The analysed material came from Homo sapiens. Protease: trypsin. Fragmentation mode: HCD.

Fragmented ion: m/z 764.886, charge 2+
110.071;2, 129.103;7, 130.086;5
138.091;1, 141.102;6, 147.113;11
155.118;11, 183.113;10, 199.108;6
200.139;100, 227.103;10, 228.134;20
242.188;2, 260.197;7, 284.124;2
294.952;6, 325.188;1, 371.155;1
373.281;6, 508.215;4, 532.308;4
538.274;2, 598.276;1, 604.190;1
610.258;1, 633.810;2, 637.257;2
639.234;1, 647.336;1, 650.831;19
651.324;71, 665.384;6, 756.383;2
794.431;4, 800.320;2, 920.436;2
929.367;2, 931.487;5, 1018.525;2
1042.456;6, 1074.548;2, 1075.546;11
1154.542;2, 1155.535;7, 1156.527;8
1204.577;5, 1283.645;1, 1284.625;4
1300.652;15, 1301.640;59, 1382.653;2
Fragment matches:
ion	m/z
y1	147.113
y2	260.197
y3	373.281
y5	665.384
y6	794.431
y7	931.487
y8	1018.525
y9	1075.546
y9^2	538.274
y10	1204.577
y11	1301.640
y11^2	651.324
b2	228.134
b3	325.188
b6	598.276
b12	1382.653
y1-H2O	129.103
y1-NH3	130.086
y2-H2O	242.188
y11-H2O	1283.645
y11-NH3	1284.625
a2	200.139
precursor-NH3^2	756.383
internal PE-CO	199.108
internal PE	227.103
internal PEG	284.124
internal PEGS	371.155
internal PEGSH	508.215
internal PEGSHQ[+0.9840]	637.257
immonium H	110.071
Likeliest peptide: NIPEGSHQ[+0.9840]YELLK (secure)
Elemental formula: C68H105N17O23
Share of listed intensity explained: 77%
Bond coverage: 10 of 12
Residues the ladder does not order: N1-I2, Y9-E10